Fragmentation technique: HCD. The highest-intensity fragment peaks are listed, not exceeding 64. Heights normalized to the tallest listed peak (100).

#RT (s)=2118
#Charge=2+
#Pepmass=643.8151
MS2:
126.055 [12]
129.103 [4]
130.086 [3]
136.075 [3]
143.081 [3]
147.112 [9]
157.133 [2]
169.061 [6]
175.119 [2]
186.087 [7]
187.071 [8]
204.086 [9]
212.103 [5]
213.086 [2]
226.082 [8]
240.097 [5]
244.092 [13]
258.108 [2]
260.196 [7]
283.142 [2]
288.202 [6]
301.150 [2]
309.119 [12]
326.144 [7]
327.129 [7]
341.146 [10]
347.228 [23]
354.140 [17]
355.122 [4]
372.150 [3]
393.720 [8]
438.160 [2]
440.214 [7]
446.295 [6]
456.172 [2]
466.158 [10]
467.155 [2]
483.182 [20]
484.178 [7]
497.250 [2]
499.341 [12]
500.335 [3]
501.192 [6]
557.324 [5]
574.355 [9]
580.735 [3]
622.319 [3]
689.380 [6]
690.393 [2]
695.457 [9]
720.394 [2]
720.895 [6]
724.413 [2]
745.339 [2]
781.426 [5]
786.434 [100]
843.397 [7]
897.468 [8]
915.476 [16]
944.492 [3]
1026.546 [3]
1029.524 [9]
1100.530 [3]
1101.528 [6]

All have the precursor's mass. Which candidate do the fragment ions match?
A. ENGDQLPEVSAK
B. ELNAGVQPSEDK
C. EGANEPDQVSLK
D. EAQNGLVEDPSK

C; EGANEPDQVSLK. The counts of b and y ions that match are 2 for A, 1 for B, 14 for C and 1 for D.

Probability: 99%
Peak assignments: 129.103 y1-18; 130.086 y1-17; 147.112 y1; 169.061 b2-18; 186.087 int(AN); 187.071 b2; 213.086 int(PD); 226.082 int(NE-18); 240.097 b3-18; 244.092 int(NE); 258.108 b3; 260.196 y2; 341.146 int(NEP); 347.228 y3; 354.140 b4-18; 355.122 b4-17; 372.150 b4; 393.720 y7^2+; 440.214 int(PDQV); 446.295 y4; 456.172 int(NEPD); 483.182 b5-18; 501.192 b5; 557.324 y5-17; 574.355 y5; 689.380 y6; 786.434 y7; 897.468 y8-18; 915.476 y8; 1029.524 y9